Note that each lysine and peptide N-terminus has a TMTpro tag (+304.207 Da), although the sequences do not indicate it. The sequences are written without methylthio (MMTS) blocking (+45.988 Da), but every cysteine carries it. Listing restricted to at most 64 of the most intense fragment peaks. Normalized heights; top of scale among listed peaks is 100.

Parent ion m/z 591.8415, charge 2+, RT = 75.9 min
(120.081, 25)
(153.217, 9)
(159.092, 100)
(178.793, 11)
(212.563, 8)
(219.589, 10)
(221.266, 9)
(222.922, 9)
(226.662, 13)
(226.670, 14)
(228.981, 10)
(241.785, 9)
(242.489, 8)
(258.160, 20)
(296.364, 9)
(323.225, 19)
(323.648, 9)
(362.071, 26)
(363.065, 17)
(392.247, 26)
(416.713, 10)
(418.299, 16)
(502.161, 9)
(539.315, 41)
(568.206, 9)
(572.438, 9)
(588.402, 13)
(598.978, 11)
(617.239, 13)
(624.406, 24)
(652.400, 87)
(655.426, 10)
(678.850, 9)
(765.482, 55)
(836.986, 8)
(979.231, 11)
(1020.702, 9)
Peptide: SFLIWVN - moderate, 75%
Measured neutral mass: 1181.668 Da
Assignments: 120.081 is immonium F; 159.092 is immonium W; 392.247 is b1; 539.315 is b2; 624.406 is a3; 652.400 is b3; 765.482 is b4

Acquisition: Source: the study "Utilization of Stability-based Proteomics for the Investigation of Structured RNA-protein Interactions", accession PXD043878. Organism of origin: Homo sapiens. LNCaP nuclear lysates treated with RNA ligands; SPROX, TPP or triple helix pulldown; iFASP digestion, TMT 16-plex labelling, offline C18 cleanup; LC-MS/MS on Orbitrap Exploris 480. Conditions of this sample: strain: LNCaP; material: nuclear lysate. Proteolysis was carried out with trypsin. The fragmentation method was HCD, and the measurements were made on Orbitrap Exploris 480.